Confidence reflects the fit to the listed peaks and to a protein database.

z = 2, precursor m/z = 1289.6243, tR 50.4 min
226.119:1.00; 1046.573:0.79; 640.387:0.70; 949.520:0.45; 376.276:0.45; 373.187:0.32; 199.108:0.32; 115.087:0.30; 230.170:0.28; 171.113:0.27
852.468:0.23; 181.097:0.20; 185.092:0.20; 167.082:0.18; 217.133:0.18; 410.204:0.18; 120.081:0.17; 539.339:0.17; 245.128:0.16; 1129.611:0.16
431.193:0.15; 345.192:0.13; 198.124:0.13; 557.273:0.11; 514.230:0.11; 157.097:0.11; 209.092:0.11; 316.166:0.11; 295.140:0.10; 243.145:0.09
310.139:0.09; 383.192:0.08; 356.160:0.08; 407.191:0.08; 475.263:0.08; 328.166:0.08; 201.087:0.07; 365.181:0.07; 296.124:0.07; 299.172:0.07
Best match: AEPTPSPQFPFADM[+15.9949]PPPDTYK[+229.1629] [65%]; or AEP[+15.9949]TPSPQFPFADMPPPDTYK[+229.1629] [10%]; or anything else [25%]
Positional isomers that this scan does not fully resolve.
Precursor neutral mass: 2577.234 Da
Assignments (top candidate):
120.081 → imm. F
201.087 → b2
230.170 → cleaved tag
310.139 → int. PPD
316.166 → int. PFA
373.187 → int. PQF
376.276 → y1
383.192 → int. PTPS
407.191 → int. PPPD
410.204 → int. PSPQ
431.193 → int. PFAD
539.339 → y2
557.273 → int. PSPQF
640.387 → y3
852.468 → y5
949.520 → y6
1046.573 → y7
1129.611 → y8-CH4SO

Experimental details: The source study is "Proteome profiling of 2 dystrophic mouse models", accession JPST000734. Sample from Mus musculus. Sample details: strain: C57BL/6 background; material: tibialis anterior muscle; health: mixed: healthy and Duchenne muscular dystrophy models; time: 80 weeks of age; multiplexed genotypes: wild type, mdx, mdx52 (3 mice each); fraction: IEF fraction 16. Proteins were digested with trypsin. MS/MS on Q Exactive, fragmentation by HCD.